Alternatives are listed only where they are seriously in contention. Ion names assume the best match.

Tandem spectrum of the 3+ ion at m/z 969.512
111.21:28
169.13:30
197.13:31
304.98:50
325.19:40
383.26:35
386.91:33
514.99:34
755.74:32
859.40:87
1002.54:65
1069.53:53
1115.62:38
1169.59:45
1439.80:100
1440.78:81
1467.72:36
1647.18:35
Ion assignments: 1002.54 (y9) | 1115.62 (y10) | 1439.80 (y13) | 859.40 (b8) | 1069.53 (b10) | 1467.72 (b14) | 169.13 (PV-CO internal) | 197.13 (PV internal) | 325.19 (QPV internal)
What it could be:
#1 TASRNEEAPLVNGQPVQLTEQGIDLVK, low, 60%
#2 none of these, low, 40%

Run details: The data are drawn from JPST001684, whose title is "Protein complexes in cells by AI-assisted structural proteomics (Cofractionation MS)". The biological source of the sample is Bacillus subtilis subsp. subtilis str. 168. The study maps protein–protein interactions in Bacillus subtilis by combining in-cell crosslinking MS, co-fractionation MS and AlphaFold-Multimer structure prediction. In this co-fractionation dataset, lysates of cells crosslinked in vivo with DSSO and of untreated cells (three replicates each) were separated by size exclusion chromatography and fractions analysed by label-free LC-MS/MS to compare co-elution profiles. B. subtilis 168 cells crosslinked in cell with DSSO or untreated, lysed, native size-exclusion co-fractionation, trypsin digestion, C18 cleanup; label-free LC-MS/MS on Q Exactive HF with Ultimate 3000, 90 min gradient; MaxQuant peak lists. Conditions of this sample: strain: 168. The digestion used trypsin.